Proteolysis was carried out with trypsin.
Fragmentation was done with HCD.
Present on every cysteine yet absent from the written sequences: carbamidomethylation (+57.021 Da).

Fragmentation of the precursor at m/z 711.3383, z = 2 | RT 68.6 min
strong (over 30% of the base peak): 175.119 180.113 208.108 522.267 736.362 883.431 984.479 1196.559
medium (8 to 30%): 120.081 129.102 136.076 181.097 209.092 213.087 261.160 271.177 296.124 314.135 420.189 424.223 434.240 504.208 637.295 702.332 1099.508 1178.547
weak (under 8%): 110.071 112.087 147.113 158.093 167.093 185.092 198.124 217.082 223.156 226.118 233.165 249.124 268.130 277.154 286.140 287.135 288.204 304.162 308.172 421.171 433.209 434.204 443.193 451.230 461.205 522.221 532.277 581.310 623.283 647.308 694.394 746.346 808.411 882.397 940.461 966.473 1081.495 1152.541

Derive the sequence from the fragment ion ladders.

Precursor (2+) at m/z 711.3383: neutral mass 1420.662 Da.

y ladder, starting at 19.018 for water plus a proton, read from the C-terminus:
y1 175.119: +156.101 = R
y2 304.162: +129.043 = E
y3 451.230: +147.068 = F
y4 522.267: +71.037 = A
y5 637.295: +115.028 = D
y6 736.362: +99.067 = V
y7 883.431: +147.069 = F
y8 984.479: +101.048 = T
y9 1099.508: +115.029 = D
y10 1196.559: +97.051 = P
Last y ion to whole peptide (MH+): 225.11 = possibly P + Q (order not shown)

The steps fix <225.11>PDTFVDAFER, where a mass stands for residues that they leave open.

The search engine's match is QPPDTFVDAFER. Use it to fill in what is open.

225.11 Da is QP, whose residues add up to 225.111.
Peptide mass: 1420.662 Da (calculated).

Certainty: firm, 99%
Annotated peaks: 1196.559 y10, 208.108 b2-H2O, 522.267 y4, 984.479 y8, 883.431 y7, 175.119 y1, 736.362 y6, 637.295 y5, 209.092 b2-NH3, 296.124 internal PDT-H2O, 314.135 internal PDT, 213.087 internal PD, 1099.508 y9, 702.332 precursor-H2O++, 120.081 imm F, 1178.547 y10-H2O, 420.189 b4-H2O, 451.230 y3, 198.124 a2, 1081.495 y9-H2O, 185.092 internal PD-CO, 647.308 y11++, 158.093 y1-NH3, 433.209 y7-H2O++, 522.221 b5-NH3, 304.162 y2, 287.135 y2-NH3, 226.118 b2, 461.205 internal PDTF, 217.082 internal DT, 286.140 internal VDA, 434.204 y3-NH3, 882.397 b8-H2O, 112.087 imm R-NH3, 421.171 b4-NH3, 966.473 y8-H2O, 249.124 internal TF